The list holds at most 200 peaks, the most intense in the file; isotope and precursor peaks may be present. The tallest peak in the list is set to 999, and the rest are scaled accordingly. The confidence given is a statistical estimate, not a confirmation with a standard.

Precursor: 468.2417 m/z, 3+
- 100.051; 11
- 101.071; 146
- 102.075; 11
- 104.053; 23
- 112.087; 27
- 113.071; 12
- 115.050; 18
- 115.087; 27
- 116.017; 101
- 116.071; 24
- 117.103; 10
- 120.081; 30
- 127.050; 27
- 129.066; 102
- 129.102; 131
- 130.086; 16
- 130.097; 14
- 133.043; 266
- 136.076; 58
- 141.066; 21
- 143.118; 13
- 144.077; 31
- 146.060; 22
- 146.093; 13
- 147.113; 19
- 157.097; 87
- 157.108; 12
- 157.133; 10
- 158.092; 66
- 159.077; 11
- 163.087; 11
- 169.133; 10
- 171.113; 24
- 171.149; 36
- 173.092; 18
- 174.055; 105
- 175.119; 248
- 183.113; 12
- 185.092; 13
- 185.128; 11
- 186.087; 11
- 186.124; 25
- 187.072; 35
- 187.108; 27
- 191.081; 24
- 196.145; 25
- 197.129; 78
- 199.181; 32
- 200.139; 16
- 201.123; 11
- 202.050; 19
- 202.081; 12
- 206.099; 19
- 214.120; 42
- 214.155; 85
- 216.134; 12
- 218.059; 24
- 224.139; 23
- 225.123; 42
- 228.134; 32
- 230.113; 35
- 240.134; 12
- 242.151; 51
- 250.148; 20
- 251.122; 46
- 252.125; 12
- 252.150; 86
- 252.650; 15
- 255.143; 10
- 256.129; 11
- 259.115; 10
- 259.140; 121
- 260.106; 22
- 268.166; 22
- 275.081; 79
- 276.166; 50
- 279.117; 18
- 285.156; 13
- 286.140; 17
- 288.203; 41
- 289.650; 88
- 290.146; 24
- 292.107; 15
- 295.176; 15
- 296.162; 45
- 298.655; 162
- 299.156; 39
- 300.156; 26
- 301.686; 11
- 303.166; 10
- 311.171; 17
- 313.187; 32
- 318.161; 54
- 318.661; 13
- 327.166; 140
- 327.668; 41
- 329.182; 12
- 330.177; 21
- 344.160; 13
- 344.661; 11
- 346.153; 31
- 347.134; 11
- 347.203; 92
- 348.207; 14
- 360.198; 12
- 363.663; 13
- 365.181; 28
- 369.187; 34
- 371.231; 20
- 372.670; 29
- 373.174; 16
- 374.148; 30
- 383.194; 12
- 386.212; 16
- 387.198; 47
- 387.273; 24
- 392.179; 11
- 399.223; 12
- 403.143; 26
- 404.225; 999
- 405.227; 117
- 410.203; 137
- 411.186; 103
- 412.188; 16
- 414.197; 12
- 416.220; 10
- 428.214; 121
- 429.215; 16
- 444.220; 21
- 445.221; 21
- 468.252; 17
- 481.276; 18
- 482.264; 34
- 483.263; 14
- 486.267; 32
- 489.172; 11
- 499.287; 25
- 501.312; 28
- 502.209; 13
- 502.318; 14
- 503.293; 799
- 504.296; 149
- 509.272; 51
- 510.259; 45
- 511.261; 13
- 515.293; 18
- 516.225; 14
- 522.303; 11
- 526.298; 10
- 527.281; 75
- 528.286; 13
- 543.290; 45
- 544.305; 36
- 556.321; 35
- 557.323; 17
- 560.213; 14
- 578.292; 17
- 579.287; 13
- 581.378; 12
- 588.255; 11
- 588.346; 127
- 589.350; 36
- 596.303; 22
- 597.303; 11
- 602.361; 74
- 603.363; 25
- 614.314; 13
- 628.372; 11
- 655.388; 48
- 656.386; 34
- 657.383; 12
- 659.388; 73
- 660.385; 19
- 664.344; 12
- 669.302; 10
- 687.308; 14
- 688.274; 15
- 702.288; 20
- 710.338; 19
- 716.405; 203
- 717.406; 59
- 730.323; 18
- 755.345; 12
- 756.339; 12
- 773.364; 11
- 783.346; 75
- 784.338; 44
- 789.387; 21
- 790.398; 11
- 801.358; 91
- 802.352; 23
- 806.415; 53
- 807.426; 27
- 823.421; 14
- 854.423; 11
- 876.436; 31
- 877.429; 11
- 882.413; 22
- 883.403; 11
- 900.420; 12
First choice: QLADVC(cam)GGVVGATR
ID confidence: 99%
Also possible: none close
Calculated mass: 1401.7034 Da; Precursor error: -0.1 ppm; Bonds covered: 12 of 13; Neutral mass: 1401.703 Da; Order not shown by the fragments: Q1-L2
Fragment assignments: 101.071 a1, 102.075 a1 13C, 112.087 immonium R-NH3, 115.050 int. GG, 129.066 int. GA, 129.102 int. GV-CO, 133.043 immonium C(cam), 157.097 int. GV, 157.108 y1-H2O, 157.133 int. LA-CO, 158.092 y1-NH3, 159.077 int. AD-CO, 173.092 int. AT, 175.119 y1, 185.128 int. LA, 187.072 int. AD, 214.120 int. GGV, 214.155 a2, 218.059 int. C(cam)G, 224.139 b2-H2O, 225.123 b2-NH3, 228.134 int. VGA, 230.113 int. GAT, 242.151 b2, 252.150 y5++, 252.650 y5++ 13C, 259.140 y2-NH3, 260.106 int. VC(cam), 275.081 int. C(cam)GG, 276.166 y2, 286.140 int. ADV, 295.176 b3-H2O, 296.162 b3-NH3, 300.156 int. LAD, 301.686 y6++, 313.187 b3, 329.182 int. VGAT, 330.177 y3-NH3, 347.203 y3, 348.207 y3 13C, 374.148 int. VC(cam)GG, 386.212 y4-H2O, 387.198 y4-NH3, 399.223 int. LADV, 404.225 y4, 405.227 y4 13C, 410.203 b4-H2O, 411.186 b4-NH3, 412.188 b4-NH3 13C, 428.214 b4, 429.215 b4 13C, 486.267 y5-NH3, 499.287 a5, 503.293 y5, 504.296 y5 13C, 509.272 b5-H2O, 510.259 b5-NH3, 511.261 b5-NH3 13C, 527.281 b5, 528.286 b5 13C, 602.361 y6, 603.363 y6 13C, 659.388 y7, 660.385 y7 13C, 669.302 b6-H2O, 687.308 b6, 716.405 y8, 717.406 y8 13C, 773.364 a8, 783.346 b8-H2O, 801.358 b8, 876.436 y9, 882.413 b9-H2O, 883.403 b9-NH3, 900.420 b9

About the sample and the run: Digestion was done with trypsin. Fragmentation: HCD; instrument: Q Exactive HF.